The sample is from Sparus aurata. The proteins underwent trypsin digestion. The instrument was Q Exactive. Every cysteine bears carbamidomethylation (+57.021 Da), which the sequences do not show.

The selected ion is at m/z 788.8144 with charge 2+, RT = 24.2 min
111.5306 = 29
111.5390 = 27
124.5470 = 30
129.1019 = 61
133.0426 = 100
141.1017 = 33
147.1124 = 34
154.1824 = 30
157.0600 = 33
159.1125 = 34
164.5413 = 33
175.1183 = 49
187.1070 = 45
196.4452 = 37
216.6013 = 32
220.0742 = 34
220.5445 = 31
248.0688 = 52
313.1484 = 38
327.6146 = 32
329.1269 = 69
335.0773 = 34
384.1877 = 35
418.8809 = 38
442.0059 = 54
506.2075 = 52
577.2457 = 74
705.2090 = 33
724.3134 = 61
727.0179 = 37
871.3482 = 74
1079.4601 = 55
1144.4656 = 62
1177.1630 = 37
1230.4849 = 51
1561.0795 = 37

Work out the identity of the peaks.
imm(C(cam)) (133.0426) | y5 (577.2457) | y7 (871.3482) | b3-H2O (329.1269) | y1-H2O (129.1019) | y6 (724.3134) | y10-CH4SO (1079.4601) | y4 (506.2075) | y11 (1230.4849) | b2 (187.1070) | a2 (159.1125) | y1 (147.1124)

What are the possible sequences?
VSCSGSQM(ox)FADEDK
Confidence: firm, 99%

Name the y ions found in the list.
y1, y4, y5, y6, y7 and y11.